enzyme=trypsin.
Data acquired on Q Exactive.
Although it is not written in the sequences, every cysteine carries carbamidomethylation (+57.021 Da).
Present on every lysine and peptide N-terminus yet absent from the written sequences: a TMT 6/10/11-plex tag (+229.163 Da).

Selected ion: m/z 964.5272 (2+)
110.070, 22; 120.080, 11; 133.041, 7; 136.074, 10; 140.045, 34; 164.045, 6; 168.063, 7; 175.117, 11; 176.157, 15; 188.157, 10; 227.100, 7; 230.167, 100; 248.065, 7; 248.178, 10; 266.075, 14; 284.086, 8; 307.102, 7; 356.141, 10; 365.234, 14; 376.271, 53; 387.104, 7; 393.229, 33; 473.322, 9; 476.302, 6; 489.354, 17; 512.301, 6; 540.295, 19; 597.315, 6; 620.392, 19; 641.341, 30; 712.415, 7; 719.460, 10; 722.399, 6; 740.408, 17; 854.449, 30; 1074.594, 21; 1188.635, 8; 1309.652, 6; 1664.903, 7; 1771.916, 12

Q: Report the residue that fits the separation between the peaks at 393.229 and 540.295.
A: The observed gap, 147.066, agrees with the residue mass of phenylalanine (F), 147.068.

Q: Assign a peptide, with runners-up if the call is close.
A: YFTVNPEEVMIK
Est. probability: 99%

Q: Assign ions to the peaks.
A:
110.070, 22 ?; 120.080, 11 imm F; 133.041, 7 ?; 136.074, 10 imm Y; 140.045, 34 ?; 164.045, 6 ?; 168.063, 7 ?; 175.117, 11 ?; 176.157, 15 ?; 188.157, 10 ?; 227.100, 7 int PE; 230.167, 100 intact tag; 248.065, 7 ?; 248.178, 10 ?; 266.075, 14 ?; 284.086, 8 ?; 307.102, 7 ?; 356.141, 10 int PEE; 365.234, 14 a_1; 376.271, 53 y_1; 387.104, 7 ?; 393.229, 33 b_1; 473.322, 9 ?; 476.302, 6 ?; 489.354, 17 y_2; 512.301, 6 a_2; 540.295, 19 b_2; 597.315, 6 ?; 620.392, 19 y_3; 641.341, 30 b_3; 712.415, 7 a_4; 719.460, 10 y_4; 722.399, 6 b_4-H2O; 740.408, 17 b_4; 854.449, 30 b_5; 1074.594, 21 y_7; 1188.635, 8 y_8; 1309.652, 6 ?; 1664.903, 7 ?; 1771.916, 12 ?

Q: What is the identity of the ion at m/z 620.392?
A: The ion y_3 accounts for m/z 620.392: the last 3 residues (MIK), charge 1+.

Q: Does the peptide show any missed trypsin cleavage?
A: None were missed.